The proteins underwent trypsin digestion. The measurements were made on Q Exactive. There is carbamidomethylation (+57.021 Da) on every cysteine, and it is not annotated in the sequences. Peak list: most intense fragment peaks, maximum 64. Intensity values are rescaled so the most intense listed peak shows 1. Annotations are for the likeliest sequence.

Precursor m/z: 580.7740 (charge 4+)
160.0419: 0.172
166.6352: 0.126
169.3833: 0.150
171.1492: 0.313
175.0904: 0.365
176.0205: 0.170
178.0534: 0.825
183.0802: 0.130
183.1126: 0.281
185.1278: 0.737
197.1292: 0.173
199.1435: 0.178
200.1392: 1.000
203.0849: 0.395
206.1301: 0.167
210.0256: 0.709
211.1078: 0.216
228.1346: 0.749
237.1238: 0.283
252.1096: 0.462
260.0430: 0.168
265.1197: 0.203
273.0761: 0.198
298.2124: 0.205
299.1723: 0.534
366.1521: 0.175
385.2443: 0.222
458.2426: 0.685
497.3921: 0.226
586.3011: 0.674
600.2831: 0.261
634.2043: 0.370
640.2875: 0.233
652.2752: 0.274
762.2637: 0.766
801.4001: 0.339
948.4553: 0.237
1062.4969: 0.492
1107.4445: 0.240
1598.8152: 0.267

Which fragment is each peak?
175.0904 [internal AM-CO], 185.1278 [y1+], 200.1392 [a2+], 203.0849 [internal AM], 211.1078 [b2-NH3+], 228.1346 [b2+], 237.1238 [internal TY-CO], 252.1096 [internal NH], 265.1197 [internal TY], 298.2124 [y2+], 299.1723 [b3+], 366.1521 [internal NHN], 458.2426 [y3+], 586.3011 [y4+], 600.2831 [y9++], 801.4001 [y6+], 948.4553 [y7+], 1062.4969 [y8+]

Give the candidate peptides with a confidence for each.
NLAMEATYINHNFSQQCLR(+10), confident, 99%

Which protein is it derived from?
Eukaryotic translation initiation factor 3 subunit D (EIF3D, O15371), residues 311 to 329.

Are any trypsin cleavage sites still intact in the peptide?
No, none.

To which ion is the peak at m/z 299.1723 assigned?
m/z 299.1723: b3+, the first 3 residues (NLA), charge 1+.

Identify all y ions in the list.
y1, y2, y3, y4, y6, y7, y8 and y9.